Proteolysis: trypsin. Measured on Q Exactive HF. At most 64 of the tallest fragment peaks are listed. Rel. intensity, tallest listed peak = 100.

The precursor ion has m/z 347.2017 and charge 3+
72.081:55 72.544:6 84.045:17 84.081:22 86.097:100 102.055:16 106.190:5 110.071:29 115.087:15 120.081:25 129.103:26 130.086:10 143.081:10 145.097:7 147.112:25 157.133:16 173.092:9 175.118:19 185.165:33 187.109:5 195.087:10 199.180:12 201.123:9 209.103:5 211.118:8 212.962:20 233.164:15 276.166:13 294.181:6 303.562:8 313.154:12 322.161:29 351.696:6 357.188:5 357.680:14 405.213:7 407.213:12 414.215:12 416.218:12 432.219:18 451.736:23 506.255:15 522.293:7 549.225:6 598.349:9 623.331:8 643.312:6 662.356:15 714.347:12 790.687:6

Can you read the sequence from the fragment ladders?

The precursor sits at m/z 347.2017 with charge 3+, so the neutral mass is 1038.583 Da.

y ladder, read from the C-terminal end, beginning with water plus a proton (19.018):
y1 175.118: +156.100 = R
y2 276.166: +101.048 = T
y3 405.213: +129.047 = E
y4 506.255: +101.042 = T
y5 643.312: +137.057 = H
y6 714.347: +71.035 = A
Intact peptide (MH+) less the final y ion: 325.24 = a gap, not read here

Together the steps give [gap 325.24]AHTETR, with each open stretch written as its mass.

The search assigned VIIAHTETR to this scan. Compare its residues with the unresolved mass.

VII accounts for the 325.24 gap (calc. 325.237).
Whole peptide: calculated 1038.582 Da, measured 1038.583.

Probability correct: 0.99
Fragment assignments: 72.081 [imm(V)] | 84.045 [imm(E-H2O)] | 86.097 [imm(L/I)] | 102.055 [imm(E)] | 110.071 [imm(H)] | 175.118 [y1] | 185.165 [a2] | 209.103 [int(AH)] | 276.166 [y2] | 313.154 [y5-H2O++] | 322.161 [y5++] | 357.680 [y6++] | 405.213 [y3] | 414.215 [y7++] | 506.255 [y4] | 643.312 [y5] | 714.347 [y6]